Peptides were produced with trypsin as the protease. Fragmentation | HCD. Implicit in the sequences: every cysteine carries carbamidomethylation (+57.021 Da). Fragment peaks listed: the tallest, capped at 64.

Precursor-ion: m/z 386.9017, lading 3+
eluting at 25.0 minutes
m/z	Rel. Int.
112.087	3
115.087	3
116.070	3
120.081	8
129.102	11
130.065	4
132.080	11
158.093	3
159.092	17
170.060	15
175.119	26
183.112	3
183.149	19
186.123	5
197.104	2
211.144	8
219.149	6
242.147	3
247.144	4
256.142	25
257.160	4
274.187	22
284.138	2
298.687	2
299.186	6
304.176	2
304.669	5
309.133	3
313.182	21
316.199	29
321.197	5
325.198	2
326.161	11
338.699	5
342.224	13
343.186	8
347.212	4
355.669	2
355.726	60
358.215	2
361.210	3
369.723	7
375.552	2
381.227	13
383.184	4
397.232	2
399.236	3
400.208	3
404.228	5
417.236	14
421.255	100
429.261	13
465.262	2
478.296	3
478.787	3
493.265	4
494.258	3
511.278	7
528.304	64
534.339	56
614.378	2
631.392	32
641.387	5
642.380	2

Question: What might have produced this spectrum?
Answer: WRGKPLFVR
Assignment confidence: 99%
Alternative assignments: none close

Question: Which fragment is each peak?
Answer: y1 at 175.119, y2 at 274.187, y3 at 421.255, y4 at 534.339, y5 at 631.392, y5^2+ at 316.199, b2 at 343.186, b3 at 400.208, b4 at 528.304, b5^2+ at 313.182, b6^2+ at 369.723, y1-NH3 at 158.093, y2-NH3 at 257.160, y3-NH3 at 404.228, y8-NH3^2+ at 478.296, b2-NH3 at 326.161, b3-NH3 at 383.184, b4-NH3 at 511.278, b4-NH3^2+ at 256.142, b5-H2O^2+ at 304.176, b5-NH3^2+ at 304.669, b6-NH3^2+ at 361.210, parent-NH3^3+ at 381.227, internal PL-CO at 183.149, internal GK at 186.123, internal PL at 211.144, internal FV-CO at 219.149, internal FV at 247.144, internal RGK at 342.224, Imm-R-NH3 at 112.087, Imm-F at 120.081, Imm-W at 159.092

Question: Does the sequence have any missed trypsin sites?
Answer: 1 altogether: after R2.

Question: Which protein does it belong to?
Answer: Putative cytochrome b-c1 complex subunit Rieske-like protein 1 (UQCRFS1P1, P0C7P4, Homo sapiens), residues 178 to 186 (other genes whose proteins hold it: 2).

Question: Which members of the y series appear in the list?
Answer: y1, y2, y3, y4 and y5.